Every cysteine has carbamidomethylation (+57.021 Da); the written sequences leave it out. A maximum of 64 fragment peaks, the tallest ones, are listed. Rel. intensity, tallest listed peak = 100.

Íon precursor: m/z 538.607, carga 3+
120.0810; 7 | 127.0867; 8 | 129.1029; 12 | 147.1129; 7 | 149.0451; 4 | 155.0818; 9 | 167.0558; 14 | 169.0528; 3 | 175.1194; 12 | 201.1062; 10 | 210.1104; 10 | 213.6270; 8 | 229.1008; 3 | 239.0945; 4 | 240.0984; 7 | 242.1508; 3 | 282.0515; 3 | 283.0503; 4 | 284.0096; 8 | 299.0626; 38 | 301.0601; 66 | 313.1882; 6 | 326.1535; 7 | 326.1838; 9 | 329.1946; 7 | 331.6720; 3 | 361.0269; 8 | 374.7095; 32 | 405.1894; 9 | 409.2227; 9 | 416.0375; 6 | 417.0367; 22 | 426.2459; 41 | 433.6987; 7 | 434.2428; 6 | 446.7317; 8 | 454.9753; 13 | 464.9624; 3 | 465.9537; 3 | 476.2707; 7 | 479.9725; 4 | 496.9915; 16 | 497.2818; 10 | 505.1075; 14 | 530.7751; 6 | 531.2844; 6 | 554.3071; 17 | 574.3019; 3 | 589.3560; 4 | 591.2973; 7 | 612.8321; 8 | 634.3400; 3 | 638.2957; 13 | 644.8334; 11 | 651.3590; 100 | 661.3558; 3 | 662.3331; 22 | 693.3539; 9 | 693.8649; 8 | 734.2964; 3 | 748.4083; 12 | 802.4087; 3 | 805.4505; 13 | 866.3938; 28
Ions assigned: 175.1194 is y1 +R; 329.1946 is y3 +PG; 426.2459 is y4 +P; 213.6270 is y4++; 497.2818 is y5 +A; 554.3071 is y6 +G; 651.3590 is y7 +P; 326.1838 is y7++; 748.4083 is y8 +P; 374.7095 is y8++; 644.8334 is y14++; 693.3539 is y15++ +P; 229.1008 is b2 +MP; 326.1535 is b3 +P; 591.2973 is b6 +PPA; 662.3331 is b7 +A; 866.3938 is b9 +M(+15.99)G; 409.2227 is y4-NH3; 634.3400 is y7-NH3; 612.8321 is y14-CH4SO++; 661.3558 is y15-CH4SO++; 201.1062 is a2; 127.0867 is int(GP-CO); 155.0818 is int(GP); 434.2428 is int(PPPAA)
Potential peptides:
1. MPPPPAAM(+15.99)GPPGAPPGR (confidence 98%)
Source protein: Segment polarity protein dishevelled homolog DVL-3 (DVL3, Q92997)
Taxon: Homo sapiens

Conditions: Source species: Homo sapiens. Method used for fragmentation: HCD.